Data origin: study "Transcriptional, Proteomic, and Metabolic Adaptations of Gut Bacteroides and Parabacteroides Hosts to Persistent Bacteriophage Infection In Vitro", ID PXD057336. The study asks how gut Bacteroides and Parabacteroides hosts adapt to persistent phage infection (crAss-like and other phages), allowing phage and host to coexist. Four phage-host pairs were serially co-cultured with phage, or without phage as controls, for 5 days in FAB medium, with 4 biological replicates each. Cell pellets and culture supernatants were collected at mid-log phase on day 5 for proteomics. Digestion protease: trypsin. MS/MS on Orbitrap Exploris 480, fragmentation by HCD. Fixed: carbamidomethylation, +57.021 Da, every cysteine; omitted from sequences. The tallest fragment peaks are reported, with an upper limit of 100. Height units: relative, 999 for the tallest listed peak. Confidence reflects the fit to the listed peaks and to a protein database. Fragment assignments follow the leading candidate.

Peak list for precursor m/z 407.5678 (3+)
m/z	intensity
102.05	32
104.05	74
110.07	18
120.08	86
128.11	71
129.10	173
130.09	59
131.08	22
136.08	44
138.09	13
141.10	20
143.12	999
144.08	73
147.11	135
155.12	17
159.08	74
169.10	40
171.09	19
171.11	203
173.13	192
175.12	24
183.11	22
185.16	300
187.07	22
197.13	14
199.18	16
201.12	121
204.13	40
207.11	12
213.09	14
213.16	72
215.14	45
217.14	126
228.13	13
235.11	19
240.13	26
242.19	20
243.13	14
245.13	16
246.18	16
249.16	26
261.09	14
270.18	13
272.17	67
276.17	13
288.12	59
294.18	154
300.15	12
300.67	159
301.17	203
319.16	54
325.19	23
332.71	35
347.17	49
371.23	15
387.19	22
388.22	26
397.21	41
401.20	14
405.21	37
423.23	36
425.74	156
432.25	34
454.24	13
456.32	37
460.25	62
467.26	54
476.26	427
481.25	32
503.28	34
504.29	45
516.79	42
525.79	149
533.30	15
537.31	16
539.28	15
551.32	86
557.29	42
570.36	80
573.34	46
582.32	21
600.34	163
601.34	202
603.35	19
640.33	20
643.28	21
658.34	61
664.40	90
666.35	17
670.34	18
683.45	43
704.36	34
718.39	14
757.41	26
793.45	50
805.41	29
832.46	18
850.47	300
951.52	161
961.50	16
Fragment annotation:
147.11,y1+ +K
294.18,y2+ +F
423.23,y3+ +E
551.32,y4+ +K
664.40,y5+ +I
332.71,y5++
793.45,y6+ +E
850.47,y7+ +G
425.74,y7++
951.52,y8+ +T
476.26,y8++
525.79,y9++ +V
171.11,b2+ +GL
270.18,b3+ +V
371.23,b4+ +T
557.29,b6+ +GE
129.10,y1-H2O+
130.09,y1-NH3+
276.17,y2-H2O+
405.21,y3-H2O+
533.30,y4-H2O+
388.22,y6-H2O++
832.46,y7-H2O+
467.26,y8-H2O++
516.79,y9-H2O++
573.34,y10-H2O++
539.28,b6-H2O+
143.12,a2+
242.19,a3+
131.08,internal TG-CO
159.08,internal TG
173.13,internal VT-CO
183.11,internal VT-H2O
185.16,internal LV-CO
187.07,internal GE
201.12,internal VT
213.16,internal LV
215.14,internal EI-CO
243.13,internal EI
288.12,internal TGE
300.15,internal GEI
387.19,internal VTGE
401.20,internal TGEI
102.05,immonium E
120.08,immonium F
Sequence: GLVTGEIKEFK, firm
Molecular formula: C56H93N13O17 | Calculated monoisotopic mass: 1219.6812 Da | Matched intensity: 66% | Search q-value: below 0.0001 | Observed mass: 1219.682 Da